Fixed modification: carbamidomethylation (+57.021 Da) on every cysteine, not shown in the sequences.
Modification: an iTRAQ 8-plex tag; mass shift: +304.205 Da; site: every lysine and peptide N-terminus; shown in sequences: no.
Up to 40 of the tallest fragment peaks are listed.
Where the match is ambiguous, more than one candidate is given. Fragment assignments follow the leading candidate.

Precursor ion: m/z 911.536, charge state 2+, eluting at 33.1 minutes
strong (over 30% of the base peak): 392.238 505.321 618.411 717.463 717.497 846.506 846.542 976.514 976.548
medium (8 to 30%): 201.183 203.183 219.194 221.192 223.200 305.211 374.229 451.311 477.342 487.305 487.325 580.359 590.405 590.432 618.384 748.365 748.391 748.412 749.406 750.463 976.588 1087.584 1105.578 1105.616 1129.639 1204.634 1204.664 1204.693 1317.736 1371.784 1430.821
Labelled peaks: 451.311 = y1 +K, 580.359 = y2 +E, 750.463 = y4 +GL, 976.548 = y6 +PE, 1105.616 = y7 +E, 1204.664 = y8 +V, 1317.736 = y9 +L, 1430.821 = y10 +L, 392.238 = b1 +S, 505.321 = b2 +L, 618.411 = b3 +L, 717.463 = b4 +V, 846.506 = b5 +E, 1129.639 = b8 +PEG, 1371.784 = b10 +LE, 1087.584 = y7-H2O, 487.325 = b2-H2O, 477.342 = a2, 590.405 = a3, 305.211 = tag ion
Leading candidate: SLLVEPEGLEK (fairly confident, 95%)
Mods: only the fixed ones
Formula: C68[13C]14H140N18[15N]2O25
Intensity explained: 60%
Backbone bonds with an ion: 9 of 10
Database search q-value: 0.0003

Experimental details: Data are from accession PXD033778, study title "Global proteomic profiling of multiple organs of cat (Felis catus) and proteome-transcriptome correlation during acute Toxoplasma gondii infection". Derived from Felis catus. Recorded for this sample: time: 7 days post-infection. Digestion protease: trypsin. The peptides were measured on TripleTOF 5600.